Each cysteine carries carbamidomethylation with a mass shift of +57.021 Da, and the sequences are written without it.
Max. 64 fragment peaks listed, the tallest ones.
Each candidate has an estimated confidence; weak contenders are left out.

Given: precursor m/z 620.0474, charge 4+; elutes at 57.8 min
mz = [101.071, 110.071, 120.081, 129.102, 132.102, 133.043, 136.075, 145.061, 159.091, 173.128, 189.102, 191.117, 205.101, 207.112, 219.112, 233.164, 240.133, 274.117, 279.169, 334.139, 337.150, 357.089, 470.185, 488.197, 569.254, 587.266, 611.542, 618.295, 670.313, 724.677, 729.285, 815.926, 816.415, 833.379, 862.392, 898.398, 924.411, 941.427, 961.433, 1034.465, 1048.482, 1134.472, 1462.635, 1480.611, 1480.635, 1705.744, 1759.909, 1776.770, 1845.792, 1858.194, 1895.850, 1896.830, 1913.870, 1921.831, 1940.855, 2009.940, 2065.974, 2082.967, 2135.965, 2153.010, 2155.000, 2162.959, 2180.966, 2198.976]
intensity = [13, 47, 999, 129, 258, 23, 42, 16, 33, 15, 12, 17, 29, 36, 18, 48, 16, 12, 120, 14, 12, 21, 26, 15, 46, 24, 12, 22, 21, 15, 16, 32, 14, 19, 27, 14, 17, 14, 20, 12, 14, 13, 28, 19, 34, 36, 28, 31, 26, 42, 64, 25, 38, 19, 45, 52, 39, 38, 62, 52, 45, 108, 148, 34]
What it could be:
1. EDKDVCKNYQEAKDAFLGSFL	90%
Mods: only the fixed ones | Formula: C109H165N27O37S | Theoretical neutral mass: 2476.1580 Da | Intensity explained: 53% | Cleavages seen: 5 of 20 | From protein: Albumin (ALB, P02769) | Residues: 334-354 | Species: Bos taurus | Precursor neutral mass: 2476.160 Da | Residues whose order the peaks leave open: E1-D4, C6-A12, K13-S19
Peak assignments: y1 132.102, y2 279.169, b4 488.197, b5 587.266, b12 1480.635, b4-H2O 470.185, b5-H2O 569.254, b6-H2O 729.285, b12-H2O 1462.635, b14-H2O 1705.744, b15-H2O 1776.770, int. GS 145.061, int. AF-CO 191.117, int. AF 219.112, int. DAF 334.139, immonium Q 101.071, immonium F 120.081, immonium C(cam) 133.043, immonium Y 136.075

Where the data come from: The study's record names Homo sapiens and Mus musculus. Digestion protocol: none (no protease). The instrument in this experiment was Q Exactive.